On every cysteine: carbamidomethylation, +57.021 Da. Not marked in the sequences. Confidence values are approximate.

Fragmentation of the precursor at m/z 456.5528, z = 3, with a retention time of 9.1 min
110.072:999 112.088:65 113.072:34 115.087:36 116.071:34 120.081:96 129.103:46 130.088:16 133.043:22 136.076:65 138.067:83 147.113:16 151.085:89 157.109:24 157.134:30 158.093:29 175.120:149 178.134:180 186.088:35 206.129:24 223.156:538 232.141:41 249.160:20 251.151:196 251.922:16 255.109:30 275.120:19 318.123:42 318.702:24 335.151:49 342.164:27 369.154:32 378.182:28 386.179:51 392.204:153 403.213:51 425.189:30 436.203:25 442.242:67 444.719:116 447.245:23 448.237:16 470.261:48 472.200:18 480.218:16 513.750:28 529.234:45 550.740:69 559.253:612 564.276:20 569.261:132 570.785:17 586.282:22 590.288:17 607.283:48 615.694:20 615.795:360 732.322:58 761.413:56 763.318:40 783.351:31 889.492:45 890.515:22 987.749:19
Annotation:
110.072 imm. H
112.088 imm. R-NH3
133.043 imm. C(cam)
136.076 imm. Y
157.109 y1-H2O
158.093 y1-NH3
175.120 y1
223.156 a2
251.151 b2
318.123 y2-NH3
335.151 y2
386.179 internal GGDR
436.203 y6-NH3²⁺
444.719 y6²⁺
480.218 b5
550.740 y9-NH3²⁺
559.253 y9²⁺
569.261 y4
607.283 y10-NH3²⁺
615.795 y10²⁺
732.322 y5
Suggested sequence: HIGGDRYPHCR - 0.99
Modified residues: only the fixed ones; Error: +3.9 ppm; Bond coverage: 7 of 10; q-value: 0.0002; Species: Salmo salar

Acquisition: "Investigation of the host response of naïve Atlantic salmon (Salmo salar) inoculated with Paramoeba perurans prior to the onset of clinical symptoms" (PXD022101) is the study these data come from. Species of origin: Salmo salar. Sample conditions: material: blood serum. Protease used: trypsin. The instrument in this experiment was Q Exactive; ions were fragmented by HCD.